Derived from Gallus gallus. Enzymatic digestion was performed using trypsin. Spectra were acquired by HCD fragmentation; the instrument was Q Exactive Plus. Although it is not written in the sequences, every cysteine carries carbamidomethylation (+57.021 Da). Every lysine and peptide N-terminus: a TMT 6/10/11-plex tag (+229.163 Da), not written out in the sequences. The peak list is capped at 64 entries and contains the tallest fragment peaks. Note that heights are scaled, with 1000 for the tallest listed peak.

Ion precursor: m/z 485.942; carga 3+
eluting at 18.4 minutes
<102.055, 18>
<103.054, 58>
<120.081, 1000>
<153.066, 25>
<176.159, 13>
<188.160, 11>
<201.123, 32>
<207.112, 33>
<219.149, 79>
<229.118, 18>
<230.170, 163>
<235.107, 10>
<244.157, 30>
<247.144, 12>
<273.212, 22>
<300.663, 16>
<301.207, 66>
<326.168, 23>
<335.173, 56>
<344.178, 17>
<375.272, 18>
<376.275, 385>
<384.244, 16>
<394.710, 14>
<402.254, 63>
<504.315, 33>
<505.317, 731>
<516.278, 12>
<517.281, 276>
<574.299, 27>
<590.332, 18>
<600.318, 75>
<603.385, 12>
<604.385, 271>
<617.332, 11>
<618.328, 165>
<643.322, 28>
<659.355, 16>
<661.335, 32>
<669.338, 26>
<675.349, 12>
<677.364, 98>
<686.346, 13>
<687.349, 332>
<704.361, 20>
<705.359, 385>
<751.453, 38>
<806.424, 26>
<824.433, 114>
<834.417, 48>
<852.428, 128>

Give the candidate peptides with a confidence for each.
ATDTSFVEK
Estimated probability: 0.99

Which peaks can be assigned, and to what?
y1 = 376.275 | y2 = 505.317 | y3 = 604.385 | y4 = 751.453 | b1 = 301.207 | b2 = 402.254 | b3 = 517.281 | b4 = 618.328 | b5 = 705.359 | b6 = 852.428 | y2-H2O(2+) = 244.157 | b2-H2O = 384.244 | b4-H2O = 600.318 | b5-H2O = 687.349 | b6-H2O = 834.417 | a1 = 273.212 | a4 = 590.332 | a5 = 677.364 | a6 = 824.433 | int. VE-CO = 201.123 | int. SF-CO = 207.112 | int. FV-CO = 219.149 | int. VE = 229.118 | int. SF = 235.107 | int. FV = 247.144 | immonium E = 102.055 | immonium F = 120.081 | cleaved tag = 230.170

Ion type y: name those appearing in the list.
y1, y2, y3 and y4.

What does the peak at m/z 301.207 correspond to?
That's b1 at m/z 301.207, in other words the first residue (A), charge 1+.

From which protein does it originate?
Myosin-11 (MYH11, P10587), residues 550 to 558.

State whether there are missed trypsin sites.
No.